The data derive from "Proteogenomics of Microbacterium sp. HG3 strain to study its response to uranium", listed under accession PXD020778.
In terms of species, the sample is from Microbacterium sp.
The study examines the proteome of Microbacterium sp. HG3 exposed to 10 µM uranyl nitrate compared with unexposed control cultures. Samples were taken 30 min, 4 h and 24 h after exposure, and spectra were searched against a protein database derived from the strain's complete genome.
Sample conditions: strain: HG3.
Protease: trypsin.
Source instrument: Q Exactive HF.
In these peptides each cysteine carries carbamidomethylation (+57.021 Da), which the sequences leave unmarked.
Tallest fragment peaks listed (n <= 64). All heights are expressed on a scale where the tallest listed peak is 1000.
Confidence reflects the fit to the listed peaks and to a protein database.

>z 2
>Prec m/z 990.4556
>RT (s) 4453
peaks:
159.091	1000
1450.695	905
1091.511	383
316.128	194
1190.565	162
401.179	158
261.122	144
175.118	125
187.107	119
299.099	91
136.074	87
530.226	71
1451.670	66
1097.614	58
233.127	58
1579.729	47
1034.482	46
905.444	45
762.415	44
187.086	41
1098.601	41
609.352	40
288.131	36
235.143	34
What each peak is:
- y1, 175.118
- y7, 905.444
- y8, 1034.482
- y9, 1091.511
- y10, 1190.565
- y12, 1450.695
- y13, 1579.729
- b3, 401.179
- b4, 530.226
- a2, 187.107
- int. PY-CO, 233.127
- int. PY, 261.122
- int. WE-CO, 288.131
- int. WE, 316.128
- immonium Y, 136.074
- immonium W, 159.091
Top candidate: DVWEPYVGESIEYTHR, probability 0.90
Modifications: none
Chemical formula: C90H126N22O29
Monoisotopic mass: 1978.9061 Da
Share of listed intensity explained: 90%
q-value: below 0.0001
Neutral mass: 1978.897 Da